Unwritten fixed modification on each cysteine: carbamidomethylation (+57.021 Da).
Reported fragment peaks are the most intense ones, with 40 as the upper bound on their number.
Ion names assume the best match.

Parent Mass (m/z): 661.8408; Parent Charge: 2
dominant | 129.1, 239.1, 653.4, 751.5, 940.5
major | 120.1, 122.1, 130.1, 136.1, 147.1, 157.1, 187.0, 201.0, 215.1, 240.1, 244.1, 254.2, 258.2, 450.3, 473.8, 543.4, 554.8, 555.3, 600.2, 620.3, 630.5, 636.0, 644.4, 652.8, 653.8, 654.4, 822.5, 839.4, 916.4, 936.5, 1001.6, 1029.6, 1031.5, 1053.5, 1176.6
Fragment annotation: imm F = 120.1; y1-H2O+ = 157.1; a2+ = 187.0; b2+ = 215.1; a3+ = 244.1; b3-H2O+ = 254.2; y3+ = 450.3; y10++ = 554.8; prec-H2O++ = 652.8; y6+ = 751.5; y7+ = 822.5; y8+ = 936.5
Best match: VDGDNASTIFKR - 0.90
Elemental formula: C56H91N17O20
Theoretical neutral mass: 1321.6626 Da
Bonds covered: 5 of 11
Protein's organism: Nitrosopumilus maritimus
Measured neutral mass: 1321.667 Da

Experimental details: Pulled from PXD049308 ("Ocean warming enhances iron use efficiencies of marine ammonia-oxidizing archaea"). Sample source (organism): Nitrosopumilus maritimus SCM1. Sample conditions: strain: SCM1; material: whole cells; medium: trace metal clean medium with 1 mM ammonia. Protein cleavage by trypsin. These spectra were measured on Orbitrap Fusion. Fragment masses are of low resolution, good to about 0.5 m/z.